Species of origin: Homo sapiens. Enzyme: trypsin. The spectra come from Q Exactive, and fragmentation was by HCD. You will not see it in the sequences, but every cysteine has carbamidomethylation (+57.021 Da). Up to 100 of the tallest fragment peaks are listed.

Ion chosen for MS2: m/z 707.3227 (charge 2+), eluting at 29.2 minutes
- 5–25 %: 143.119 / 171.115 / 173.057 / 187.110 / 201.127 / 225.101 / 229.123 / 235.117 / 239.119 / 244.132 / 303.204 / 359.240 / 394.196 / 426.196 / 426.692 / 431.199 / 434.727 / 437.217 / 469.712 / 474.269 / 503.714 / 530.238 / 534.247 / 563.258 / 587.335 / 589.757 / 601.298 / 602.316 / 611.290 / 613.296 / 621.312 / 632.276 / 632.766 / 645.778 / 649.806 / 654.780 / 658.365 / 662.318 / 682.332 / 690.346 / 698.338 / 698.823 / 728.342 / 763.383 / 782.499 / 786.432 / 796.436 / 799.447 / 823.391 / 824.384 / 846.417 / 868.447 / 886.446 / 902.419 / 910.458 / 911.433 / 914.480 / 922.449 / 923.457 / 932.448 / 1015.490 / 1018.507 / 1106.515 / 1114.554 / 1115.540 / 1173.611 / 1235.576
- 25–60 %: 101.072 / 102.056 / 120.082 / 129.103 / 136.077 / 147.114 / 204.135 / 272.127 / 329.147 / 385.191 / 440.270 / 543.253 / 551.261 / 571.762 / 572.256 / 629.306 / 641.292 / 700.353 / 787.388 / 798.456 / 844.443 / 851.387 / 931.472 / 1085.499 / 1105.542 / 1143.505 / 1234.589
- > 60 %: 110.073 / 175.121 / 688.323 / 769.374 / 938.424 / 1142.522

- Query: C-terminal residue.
  Arginine, R.

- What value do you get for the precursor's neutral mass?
  1412.631 Da, found by subtracting 1.00728 from the m/z and multiplying the difference by 2.

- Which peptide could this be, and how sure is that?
  DGVGFSYHNFDR
ID confidence: 99%

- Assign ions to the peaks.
  y1 175.121
y7 938.424
y9 1142.522
immonium H 110.073
y5 688.323
y9^2 571.762
immonium F 120.082
y6 851.387
y4 551.261
immonium Y 136.077
y8 1085.499
y11-NH3^2 641.292
y8^2 543.253
b3 272.127
b4 329.147
y11^2 649.806
y7^2 469.712
a3 244.132
b6 563.258
y6^2 426.196
y8-H2O^2 534.247
y3 437.217
b2 173.057

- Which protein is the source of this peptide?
  C-type mannose receptor 2 (MRC2, Q9UBG0), residues 763 to 774.

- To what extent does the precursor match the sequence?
  With a calculated m/z of 707.3127, the error comes to +14.1 ppm.